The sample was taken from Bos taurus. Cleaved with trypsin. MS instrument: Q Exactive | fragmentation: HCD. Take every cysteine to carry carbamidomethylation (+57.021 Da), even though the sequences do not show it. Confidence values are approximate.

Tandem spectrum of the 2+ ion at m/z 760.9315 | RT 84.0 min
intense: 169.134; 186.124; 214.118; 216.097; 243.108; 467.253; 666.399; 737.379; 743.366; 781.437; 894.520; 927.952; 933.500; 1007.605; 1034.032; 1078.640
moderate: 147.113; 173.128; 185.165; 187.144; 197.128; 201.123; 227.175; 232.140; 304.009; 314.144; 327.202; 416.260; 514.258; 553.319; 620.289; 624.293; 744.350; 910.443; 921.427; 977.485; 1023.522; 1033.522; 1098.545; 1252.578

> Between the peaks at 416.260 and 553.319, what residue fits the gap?
The gap equals 137.059 and corresponds to histidine (H), which has a residue mass of 137.059.

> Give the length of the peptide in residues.
It contains 14 residues.

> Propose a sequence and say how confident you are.
SLNQALLDLHALGR, confident

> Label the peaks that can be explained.
ion	m/z
a2	173.128
b2	201.123
y2	232.140
internal NQA	314.144
y4	416.260
b5	514.258
y5	553.319
y6	666.399
y7	781.437
y8	894.520
y9	1007.605
y10	1078.640

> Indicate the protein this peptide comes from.
Ferritin (LOC107132075, A0ABI0NQL6), residues 163 to 176.

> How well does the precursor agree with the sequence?
Using the theoretical m/z of 760.9308, one obtains an error of +0.9 ppm.

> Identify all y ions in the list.
y2, y4, y5, y6, y7, y8, y9 and y10.

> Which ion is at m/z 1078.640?
m/z 1078.640 = y10; the last 10 residues (ALLDLHALGR), charge 1+.